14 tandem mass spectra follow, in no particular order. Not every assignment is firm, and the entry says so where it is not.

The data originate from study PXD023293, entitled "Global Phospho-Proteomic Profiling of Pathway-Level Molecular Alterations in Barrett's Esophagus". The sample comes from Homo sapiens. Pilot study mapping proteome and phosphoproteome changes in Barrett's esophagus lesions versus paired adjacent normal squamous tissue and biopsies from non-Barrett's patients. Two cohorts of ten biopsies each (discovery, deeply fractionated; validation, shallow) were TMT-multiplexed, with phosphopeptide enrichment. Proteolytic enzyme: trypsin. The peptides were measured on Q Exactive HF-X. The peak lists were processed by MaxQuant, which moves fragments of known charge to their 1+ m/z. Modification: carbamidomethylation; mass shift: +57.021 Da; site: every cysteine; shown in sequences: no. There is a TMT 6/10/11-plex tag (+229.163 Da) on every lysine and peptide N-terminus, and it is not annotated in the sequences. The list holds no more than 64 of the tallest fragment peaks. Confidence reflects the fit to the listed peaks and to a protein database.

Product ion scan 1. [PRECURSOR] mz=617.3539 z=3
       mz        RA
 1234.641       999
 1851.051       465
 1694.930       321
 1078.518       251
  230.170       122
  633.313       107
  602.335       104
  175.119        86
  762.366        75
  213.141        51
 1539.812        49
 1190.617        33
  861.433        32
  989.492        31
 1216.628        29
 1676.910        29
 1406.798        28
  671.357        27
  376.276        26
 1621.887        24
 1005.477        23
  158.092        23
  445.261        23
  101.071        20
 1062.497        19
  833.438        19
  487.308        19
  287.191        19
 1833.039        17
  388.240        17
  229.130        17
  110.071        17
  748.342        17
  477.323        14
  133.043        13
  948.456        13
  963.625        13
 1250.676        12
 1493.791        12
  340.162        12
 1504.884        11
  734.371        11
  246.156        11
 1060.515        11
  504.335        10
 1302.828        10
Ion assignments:
230.17: intact tag
671.36: b(5)+
376.28: y(1)+
445.26: b(3)+
287.19: b(1)+
477.32: y(2)+
963.63: y(4)+
Proposed peptide: GSAPESEKETK
Reliability: good, 90%
Calculated monoisotopic mass: 1849.0401 Da
Share of listed intensity explained: 7%
Bond coverage: 6 of 10

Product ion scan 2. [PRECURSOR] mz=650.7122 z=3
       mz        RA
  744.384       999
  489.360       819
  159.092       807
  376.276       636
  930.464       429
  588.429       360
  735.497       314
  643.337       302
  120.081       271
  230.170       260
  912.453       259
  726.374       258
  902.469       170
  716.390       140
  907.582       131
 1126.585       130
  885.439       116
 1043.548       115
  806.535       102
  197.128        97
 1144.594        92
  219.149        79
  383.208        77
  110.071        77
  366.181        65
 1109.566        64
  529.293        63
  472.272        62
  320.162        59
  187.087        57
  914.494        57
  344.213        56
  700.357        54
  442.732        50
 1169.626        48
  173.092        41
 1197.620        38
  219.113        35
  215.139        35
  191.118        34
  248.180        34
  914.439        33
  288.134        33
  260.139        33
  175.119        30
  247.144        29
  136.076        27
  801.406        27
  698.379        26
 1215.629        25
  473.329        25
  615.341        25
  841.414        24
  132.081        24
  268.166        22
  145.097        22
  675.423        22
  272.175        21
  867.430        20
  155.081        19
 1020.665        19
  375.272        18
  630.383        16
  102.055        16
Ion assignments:
744.38: b(5)+
489.36: y(2)+
159.09: immonium W
376.28: y(1)+
930.46: b(6)+
588.43: y(3)+
735.50: y(4)+
643.34: b(4)+
120.08: immonium F
230.17: intact tag
912.45: b(6)-H2O+
726.37: b(5)-H2O+
902.47: a(6)+
716.39: a(5)+
907.58: y(6)+
1126.59: b(8)-H2O+
1043.55: b(7)+
806.54: y(5)+
197.13: internal LT-H2O
1144.59: b(8)+
219.15: internal FV-CO
529.29: b(3)+
472.27: b(2)+
320.16: internal TAF
344.21: b(1)+
173.09: internal TA
1197.62: b(9)-H2O+
219.11: internal AF
215.14: internal LT
191.12: internal AF-CO
288.13: internal TW
260.14: internal TW-CO
247.14: internal FV
1215.63: b(9)+
615.34: a(4)+
145.10: internal TA-CO
155.08: internal TA-H2O
1020.67: y(7)+
Proposed peptide: NQGNTWLTAFVLK
Reliability: firm, 99%
Calculated monoisotopic mass: 1949.1140 Da
Share of listed intensity explained: 88%
Bond coverage: 12 of 12

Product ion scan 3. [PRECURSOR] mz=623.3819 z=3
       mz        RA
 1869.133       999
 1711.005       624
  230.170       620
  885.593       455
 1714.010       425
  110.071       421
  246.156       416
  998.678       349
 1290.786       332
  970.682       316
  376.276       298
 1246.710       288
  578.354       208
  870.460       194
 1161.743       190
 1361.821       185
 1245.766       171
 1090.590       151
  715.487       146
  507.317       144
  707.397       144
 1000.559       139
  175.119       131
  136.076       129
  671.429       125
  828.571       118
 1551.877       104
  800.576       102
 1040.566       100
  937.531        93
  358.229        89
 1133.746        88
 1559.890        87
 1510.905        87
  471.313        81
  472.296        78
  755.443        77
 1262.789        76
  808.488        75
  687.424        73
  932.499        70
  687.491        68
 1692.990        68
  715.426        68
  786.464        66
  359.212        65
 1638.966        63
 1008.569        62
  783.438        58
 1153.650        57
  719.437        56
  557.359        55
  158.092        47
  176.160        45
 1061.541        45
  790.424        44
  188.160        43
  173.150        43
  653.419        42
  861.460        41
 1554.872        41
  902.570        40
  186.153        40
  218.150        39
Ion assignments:
230.17: intact tag
885.59: b(4)+
998.68: b(5)+
1290.79: b(7)+
970.68: a(5)+
376.28: y(1)+
578.35: y(3)+
870.46: y(5)+
1161.74: b(6)+
1361.82: b(8)+
715.49: b(2)+
507.32: y(2)+
707.40: y(4)+
136.08: immonium Y
828.57: b(3)+
800.58: a(3)+
1040.57: y(7)+
358.23: b(1)+
1133.75: a(6)+
1510.91: y(9)+
1262.79: a(7)+
687.49: a(2)+
1153.65: y(8)+
Proposed peptide: QKLGIYEAMK
Reliability: firm, 99%
Calculated monoisotopic mass: 1867.1210 Da
Share of listed intensity explained: 44%
Bond coverage: 9 of 9

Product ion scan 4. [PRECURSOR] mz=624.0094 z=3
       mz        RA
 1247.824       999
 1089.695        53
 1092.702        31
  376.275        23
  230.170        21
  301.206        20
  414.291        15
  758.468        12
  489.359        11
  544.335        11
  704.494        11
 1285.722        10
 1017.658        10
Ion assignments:
376.28: y(1)+
230.17: intact tag
Proposed peptide: IMAISAGDAYASNK
Reliability: tentative, 60%

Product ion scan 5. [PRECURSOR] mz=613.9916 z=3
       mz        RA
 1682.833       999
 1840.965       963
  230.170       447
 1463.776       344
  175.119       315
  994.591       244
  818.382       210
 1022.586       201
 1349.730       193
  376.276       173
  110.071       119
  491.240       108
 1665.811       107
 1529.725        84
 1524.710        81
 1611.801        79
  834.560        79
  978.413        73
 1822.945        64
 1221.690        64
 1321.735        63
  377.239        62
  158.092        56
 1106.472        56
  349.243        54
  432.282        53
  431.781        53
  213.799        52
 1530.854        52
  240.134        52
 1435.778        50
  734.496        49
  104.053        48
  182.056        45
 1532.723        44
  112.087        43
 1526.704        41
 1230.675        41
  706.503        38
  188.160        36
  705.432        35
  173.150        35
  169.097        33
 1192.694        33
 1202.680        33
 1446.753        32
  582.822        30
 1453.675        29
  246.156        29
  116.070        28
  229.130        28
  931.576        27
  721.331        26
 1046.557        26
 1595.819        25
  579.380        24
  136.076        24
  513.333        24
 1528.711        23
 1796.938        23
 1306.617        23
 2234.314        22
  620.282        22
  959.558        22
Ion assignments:
230.17: intact tag
1463.78: b(8)+
175.12: y(1)+
994.59: a(4)+
818.38: y(7)+
1022.59: b(4)+
1349.73: b(7)+
491.24: y(4)+
834.56: a(3)+
978.41: y(8)+
1321.74: a(7)+
377.24: b(1)+
158.09: y(1)-NH3+
1106.47: y(9)+
349.24: a(1)+
432.28: b(3)++ isotope
431.78: b(3)++
1435.78: a(8)+
734.50: b(2)+
104.05: immonium M
112.09: immonium R-NH3
706.50: a(2)+
1202.68: b(6)-H2O+
1446.75: b(8)-NH3+
246.16: y(2)+
229.13: y(2)-NH3+
721.33: y(6)+
620.28: y(5)+
Proposed peptide: FKQCPTENMAR
Reliability: firm, 99%
Calculated monoisotopic mass: 1838.9537 Da
Share of listed intensity explained: 46%
Bond coverage: 10 of 10

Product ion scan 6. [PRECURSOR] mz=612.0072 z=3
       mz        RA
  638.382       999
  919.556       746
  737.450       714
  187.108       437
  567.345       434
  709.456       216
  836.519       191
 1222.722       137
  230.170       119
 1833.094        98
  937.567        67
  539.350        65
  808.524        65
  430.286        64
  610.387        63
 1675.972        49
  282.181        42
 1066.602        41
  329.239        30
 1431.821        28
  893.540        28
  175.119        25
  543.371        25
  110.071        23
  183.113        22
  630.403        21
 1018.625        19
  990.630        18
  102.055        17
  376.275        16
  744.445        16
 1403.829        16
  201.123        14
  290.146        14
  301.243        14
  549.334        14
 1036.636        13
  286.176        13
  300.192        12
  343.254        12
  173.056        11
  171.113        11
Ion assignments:
230.17: intact tag
430.29: b(2)+
1431.82: b(9)+
543.37: b(3)+
630.40: b(4)+
102.06: immonium E
744.45: b(5)+
1403.83: a(9)+
343.25: b(1)+
173.06: y(2)-NH3+
Proposed peptide: ISLSNESNKVNGN
Reliability: good, 90%
Calculated monoisotopic mass: 1832.9998 Da
Share of listed intensity explained: 7%
Bond coverage: 6 of 12

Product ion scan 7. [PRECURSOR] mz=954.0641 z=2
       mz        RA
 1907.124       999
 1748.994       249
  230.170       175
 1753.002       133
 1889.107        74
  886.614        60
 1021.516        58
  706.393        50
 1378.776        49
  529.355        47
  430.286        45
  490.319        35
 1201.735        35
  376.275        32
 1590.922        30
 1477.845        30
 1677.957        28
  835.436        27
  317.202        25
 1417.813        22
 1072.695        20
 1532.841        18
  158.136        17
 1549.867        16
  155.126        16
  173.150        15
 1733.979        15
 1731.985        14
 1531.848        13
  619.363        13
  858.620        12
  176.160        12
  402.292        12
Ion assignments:
1907.12: precursor+
230.17: intact tag
886.61: b(4)+
1021.52: y(6)+
706.39: y(4)+
1378.78: y(7)+
529.36: b(3)+
430.29: b(2)+
490.32: y(2)+
1201.74: b(6)+
376.28: y(1)+
1590.92: y(9)+
1477.85: y(8)+
835.44: y(5)+
317.20: b(1)+
1417.81: b(8)+
1072.70: b(5)+
1532.84: b(9)+ isotope
1531.85: b(9)+
619.36: y(3)+
858.62: a(4)+
402.29: a(2)+
Proposed peptide: SLVKWESENK
Reliability: firm, 99%
Calculated monoisotopic mass: 1906.1132 Da
Share of listed intensity explained: 75%
Bond coverage: 9 of 9

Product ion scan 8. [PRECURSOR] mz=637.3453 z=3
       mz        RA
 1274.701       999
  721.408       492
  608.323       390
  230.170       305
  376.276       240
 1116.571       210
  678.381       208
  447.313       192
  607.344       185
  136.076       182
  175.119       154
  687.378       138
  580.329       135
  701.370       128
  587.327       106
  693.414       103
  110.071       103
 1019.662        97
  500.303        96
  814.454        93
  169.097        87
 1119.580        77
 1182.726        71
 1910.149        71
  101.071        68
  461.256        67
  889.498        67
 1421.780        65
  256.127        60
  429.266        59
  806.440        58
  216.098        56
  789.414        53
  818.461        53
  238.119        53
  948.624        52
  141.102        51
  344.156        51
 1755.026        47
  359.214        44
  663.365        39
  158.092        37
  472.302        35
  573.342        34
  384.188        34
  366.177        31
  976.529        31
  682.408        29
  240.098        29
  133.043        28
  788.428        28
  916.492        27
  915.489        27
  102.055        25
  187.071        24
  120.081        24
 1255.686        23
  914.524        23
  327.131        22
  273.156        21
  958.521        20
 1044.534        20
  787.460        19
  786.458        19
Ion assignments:
721.41: b(5)+
608.32: b(4)+
230.17: intact tag
376.28: y(1)+
678.38: y(4)+
447.31: y(2)+
607.34: y(3)+
580.33: a(4)+
693.41: a(5)+
101.07: immonium Q
461.26: b(3)+
889.50: b(7)+
256.13: internal PAS
806.44: y(5)+
789.41: y(5)-NH3+
818.46: b(6)+
238.12: internal PAS-H2O
344.16: internal SQQ
384.19: internal PASQ
976.53: b(8)+
133.04: immonium C(cam)
120.08: immonium F
958.52: b(8)-H2O+
Proposed peptide: SSGFLPASQQACAK
Reliability: firm, 99%
Calculated monoisotopic mass: 1909.0133 Da
Share of listed intensity explained: 45%
Bond coverage: 11 of 13

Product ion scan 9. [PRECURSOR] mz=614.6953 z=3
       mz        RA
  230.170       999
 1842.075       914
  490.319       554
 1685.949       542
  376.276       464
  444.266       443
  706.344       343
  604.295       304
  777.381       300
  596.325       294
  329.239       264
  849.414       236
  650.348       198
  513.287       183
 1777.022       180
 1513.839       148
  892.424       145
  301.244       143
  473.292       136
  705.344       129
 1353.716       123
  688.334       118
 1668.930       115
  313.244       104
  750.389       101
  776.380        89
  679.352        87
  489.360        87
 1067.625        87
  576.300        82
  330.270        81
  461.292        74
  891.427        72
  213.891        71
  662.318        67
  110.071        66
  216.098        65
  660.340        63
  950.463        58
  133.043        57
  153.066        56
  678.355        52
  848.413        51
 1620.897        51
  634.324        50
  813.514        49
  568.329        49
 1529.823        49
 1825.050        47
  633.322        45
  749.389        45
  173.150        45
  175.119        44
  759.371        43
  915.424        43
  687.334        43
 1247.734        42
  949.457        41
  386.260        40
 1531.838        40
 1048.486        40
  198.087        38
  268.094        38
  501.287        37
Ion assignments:
230.17: intact tag
1842.08: precursor+
376.28: y(1)+
329.24: b(1)+
1513.84: y(9)+
301.24: a(1)+
1353.72: b(8)+
489.36: y(2)+
1067.63: b(5)+
110.07: immonium H
1247.73: y(7)+
Proposed peptide: VHEKDNGDIK
Reliability: good, 90%
Calculated monoisotopic mass: 1841.0615 Da
Share of listed intensity explained: 35%
Bond coverage: 5 of 9

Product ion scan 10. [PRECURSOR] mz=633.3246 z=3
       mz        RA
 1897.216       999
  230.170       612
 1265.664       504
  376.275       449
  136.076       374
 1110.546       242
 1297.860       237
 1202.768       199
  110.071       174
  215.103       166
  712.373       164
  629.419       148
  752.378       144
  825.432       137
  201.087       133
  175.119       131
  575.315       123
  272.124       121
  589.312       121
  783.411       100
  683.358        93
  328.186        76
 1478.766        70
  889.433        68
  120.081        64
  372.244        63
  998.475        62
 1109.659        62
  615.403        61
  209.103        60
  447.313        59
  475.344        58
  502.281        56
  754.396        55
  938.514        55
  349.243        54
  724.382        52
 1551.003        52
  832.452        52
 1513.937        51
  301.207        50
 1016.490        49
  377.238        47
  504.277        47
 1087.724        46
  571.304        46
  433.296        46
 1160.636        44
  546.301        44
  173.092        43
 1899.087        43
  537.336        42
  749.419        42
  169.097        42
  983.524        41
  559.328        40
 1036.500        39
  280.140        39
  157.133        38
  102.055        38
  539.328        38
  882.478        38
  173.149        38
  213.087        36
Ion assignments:
230.17: intact tag
136.08: immonium Y
110.07: immonium H
712.37: y(6)+
752.38: b(5)+
175.12: y(1)+
575.32: y(5)+
589.31: b(4)+
783.41: y(7)+
998.48: b(7)-H2O+
502.28: b(3)+
754.40: b(12)++
724.38: a(5)+
1016.49: b(7)+
504.28: y(4)+
571.30: b(4)-H2O+
983.52: y(9)+
280.14: internal AHA
102.06: immonium E
882.48: y(8)+
Proposed peptide: GSQSYYTVAHAISER
Reliability: firm, 99%
Calculated monoisotopic mass: 1896.9533 Da
Share of listed intensity explained: 33%
Bond coverage: 11 of 14

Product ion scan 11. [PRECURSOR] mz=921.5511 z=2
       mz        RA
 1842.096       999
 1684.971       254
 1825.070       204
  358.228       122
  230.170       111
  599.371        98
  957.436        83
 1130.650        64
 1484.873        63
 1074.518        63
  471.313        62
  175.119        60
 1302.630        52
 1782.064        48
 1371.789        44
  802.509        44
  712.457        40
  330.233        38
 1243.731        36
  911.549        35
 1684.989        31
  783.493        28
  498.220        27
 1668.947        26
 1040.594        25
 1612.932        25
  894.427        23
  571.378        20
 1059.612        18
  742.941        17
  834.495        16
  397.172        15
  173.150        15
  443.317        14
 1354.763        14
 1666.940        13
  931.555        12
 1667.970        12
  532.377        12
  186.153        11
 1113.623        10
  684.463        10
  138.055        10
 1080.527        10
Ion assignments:
1842.10: precursor+
358.23: b(1)+
230.17: intact tag
599.37: b(3)+
1130.65: y(8)+
1484.87: y(11)+
471.31: b(2)+
175.12: y(1)+
1371.79: y(10)+
802.51: y(5)+
712.46: b(4)+
330.23: a(1)+
1243.73: y(9)+
911.55: b(6)+
783.49: b(5)+
1040.59: b(7)+
571.38: a(3)+
1059.61: y(7)+
742.94: y(11)++
834.50: b(11)++
443.32: a(2)+
1354.76: y(10)-NH3+
931.56: y(6)+
1667.97: b(11)+
532.38: y(2)+
1113.62: y(8)-NH3+
684.46: a(4)+
Proposed peptide: QLQLAQEAAQKR
Reliability: firm, 99%
Calculated monoisotopic mass: 1841.0889 Da
Share of listed intensity explained: 69%
Bond coverage: 9 of 11

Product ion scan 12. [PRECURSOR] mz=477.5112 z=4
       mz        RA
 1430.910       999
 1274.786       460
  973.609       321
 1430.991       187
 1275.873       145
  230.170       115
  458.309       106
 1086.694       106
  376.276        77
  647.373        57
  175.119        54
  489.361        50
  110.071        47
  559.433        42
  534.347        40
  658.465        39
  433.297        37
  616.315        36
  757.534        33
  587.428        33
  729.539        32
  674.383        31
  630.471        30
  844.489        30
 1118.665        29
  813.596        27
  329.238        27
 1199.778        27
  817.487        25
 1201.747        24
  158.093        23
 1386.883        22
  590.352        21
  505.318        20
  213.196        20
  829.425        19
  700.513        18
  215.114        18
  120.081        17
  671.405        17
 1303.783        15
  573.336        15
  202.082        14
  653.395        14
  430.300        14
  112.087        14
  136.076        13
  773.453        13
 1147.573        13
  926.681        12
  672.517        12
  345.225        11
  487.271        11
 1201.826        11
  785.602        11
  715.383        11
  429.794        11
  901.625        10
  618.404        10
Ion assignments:
230.17: intact tag
376.28: y(1)+
647.37: b(4)+
110.07: immonium H
534.35: y(3)+
433.30: y(2)+
329.24: b(1)+
590.35: b(3)+
120.08: immonium F
671.41: y(4)+
653.40: y(4)-H2O+
1147.57: y(9)+
Proposed peptide: VFNGLSNMGSHTGK
Reliability: good, 90%
Calculated monoisotopic mass: 1906.0137 Da
Share of listed intensity explained: 13%
Bond coverage: 8 of 13

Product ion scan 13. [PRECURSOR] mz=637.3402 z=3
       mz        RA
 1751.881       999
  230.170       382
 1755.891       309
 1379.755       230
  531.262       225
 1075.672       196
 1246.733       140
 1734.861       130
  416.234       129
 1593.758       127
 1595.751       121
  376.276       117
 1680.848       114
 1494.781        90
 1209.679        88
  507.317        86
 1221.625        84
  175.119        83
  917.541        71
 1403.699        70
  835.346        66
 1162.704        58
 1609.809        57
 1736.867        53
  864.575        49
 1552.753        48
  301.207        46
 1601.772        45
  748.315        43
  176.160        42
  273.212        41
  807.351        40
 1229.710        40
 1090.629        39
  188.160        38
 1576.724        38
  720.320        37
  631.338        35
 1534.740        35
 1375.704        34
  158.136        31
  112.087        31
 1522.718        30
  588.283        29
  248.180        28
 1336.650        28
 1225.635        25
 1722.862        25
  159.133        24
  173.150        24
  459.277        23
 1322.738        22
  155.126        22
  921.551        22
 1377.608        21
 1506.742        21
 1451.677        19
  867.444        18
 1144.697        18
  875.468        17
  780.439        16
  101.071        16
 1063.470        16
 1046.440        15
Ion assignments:
230.17: intact tag
1379.76: y(8)+
531.26: b(3)+
1075.67: y(5)+
416.23: b(2)+
376.28: y(1)+
1494.78: y(9)+
507.32: y(2)+
1403.70: b(9)+
835.35: b(6)+
1162.70: y(6)+
1609.81: y(10)+
864.58: y(3)+
301.21: b(1)+
748.32: b(5)+
273.21: a(1)+
807.35: a(6)+
720.32: a(5)+
631.34: precursor-H2O+++
1534.74: b(10)+
1375.70: a(9)+
588.28: b(4)+
1322.74: y(7)+
1506.74: a(10)+
1144.70: y(6)-H2O+
1046.44: b(8)+
Proposed peptide: ADDGCSPNKMK
Reliability: firm, 99%
Calculated monoisotopic mass: 1909.0006 Da
Share of listed intensity explained: 42%
Bond coverage: 9 of 10

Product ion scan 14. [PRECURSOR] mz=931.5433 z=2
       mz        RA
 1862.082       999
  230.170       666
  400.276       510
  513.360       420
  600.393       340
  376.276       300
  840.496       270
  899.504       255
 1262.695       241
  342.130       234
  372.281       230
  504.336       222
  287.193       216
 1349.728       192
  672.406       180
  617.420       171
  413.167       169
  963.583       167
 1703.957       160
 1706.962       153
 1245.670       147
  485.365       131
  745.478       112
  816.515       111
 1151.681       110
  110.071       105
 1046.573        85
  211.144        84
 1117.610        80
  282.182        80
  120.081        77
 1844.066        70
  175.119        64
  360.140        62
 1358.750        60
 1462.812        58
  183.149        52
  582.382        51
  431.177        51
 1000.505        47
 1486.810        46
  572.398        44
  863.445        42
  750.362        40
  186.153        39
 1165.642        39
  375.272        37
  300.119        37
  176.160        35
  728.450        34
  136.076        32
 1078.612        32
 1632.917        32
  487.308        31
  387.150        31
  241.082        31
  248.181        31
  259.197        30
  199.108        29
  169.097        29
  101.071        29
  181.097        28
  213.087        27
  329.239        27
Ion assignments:
1862.08: precursor+
230.17: intact tag
400.28: b(2)+
513.36: b(3)+
600.39: b(4)+
376.28: y(1)+
899.50: b(7)+
1262.70: y(9)+
372.28: a(2)+
504.34: y(2)+
287.19: b(1)+
1349.73: y(10)+
617.42: y(3)+
963.58: y(6)+
1245.67: b(10)+
485.37: a(3)+
745.48: y(4)+
816.52: y(5)+
1046.57: b(8)+
1117.61: b(9)+
120.08: immonium F
1358.75: b(11)+
1462.81: y(11)+
582.38: b(4)-H2O+
1486.81: b(12)+
572.40: a(4)+
1165.64: y(8)+
300.12: internal PSD
728.45: y(4)-NH3+
1078.61: y(7)+
487.31: y(2)-NH3+
387.15: internal SPSD
259.20: a(1)+
101.07: immonium Q
Proposed peptide: GLISPSDFAQLQK
Reliability: firm, 99%
Calculated monoisotopic mass: 1861.0715 Da
Share of listed intensity explained: 72%
Bond coverage: 12 of 12